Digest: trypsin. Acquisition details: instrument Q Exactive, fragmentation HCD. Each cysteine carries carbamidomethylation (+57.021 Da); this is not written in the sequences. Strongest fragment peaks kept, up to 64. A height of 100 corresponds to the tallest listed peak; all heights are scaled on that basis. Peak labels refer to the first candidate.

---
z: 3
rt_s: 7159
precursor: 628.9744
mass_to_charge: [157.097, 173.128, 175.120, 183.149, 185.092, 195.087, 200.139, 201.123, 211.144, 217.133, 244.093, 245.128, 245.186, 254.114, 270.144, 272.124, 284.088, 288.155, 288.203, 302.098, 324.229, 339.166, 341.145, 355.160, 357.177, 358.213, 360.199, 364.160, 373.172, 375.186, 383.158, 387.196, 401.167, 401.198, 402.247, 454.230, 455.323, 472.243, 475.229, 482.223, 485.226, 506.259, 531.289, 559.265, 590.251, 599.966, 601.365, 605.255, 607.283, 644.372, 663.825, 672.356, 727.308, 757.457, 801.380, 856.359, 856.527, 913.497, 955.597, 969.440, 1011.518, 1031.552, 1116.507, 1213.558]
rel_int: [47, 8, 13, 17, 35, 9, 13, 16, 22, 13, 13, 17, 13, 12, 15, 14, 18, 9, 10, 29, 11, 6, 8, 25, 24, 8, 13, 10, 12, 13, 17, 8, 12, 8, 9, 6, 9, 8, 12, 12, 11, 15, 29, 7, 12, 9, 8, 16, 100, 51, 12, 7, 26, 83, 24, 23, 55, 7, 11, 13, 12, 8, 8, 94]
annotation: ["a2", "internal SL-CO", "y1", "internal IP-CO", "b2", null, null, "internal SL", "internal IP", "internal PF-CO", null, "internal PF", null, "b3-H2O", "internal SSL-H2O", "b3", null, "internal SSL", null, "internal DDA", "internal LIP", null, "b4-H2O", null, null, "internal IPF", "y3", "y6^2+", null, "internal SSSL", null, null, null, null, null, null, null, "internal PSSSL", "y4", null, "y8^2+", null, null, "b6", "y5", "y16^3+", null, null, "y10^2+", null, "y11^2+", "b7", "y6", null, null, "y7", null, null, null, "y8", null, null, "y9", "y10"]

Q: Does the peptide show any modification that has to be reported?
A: No, none.

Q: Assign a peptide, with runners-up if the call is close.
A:
* SPSSSLIPFLEHDDANR	near certain, 98%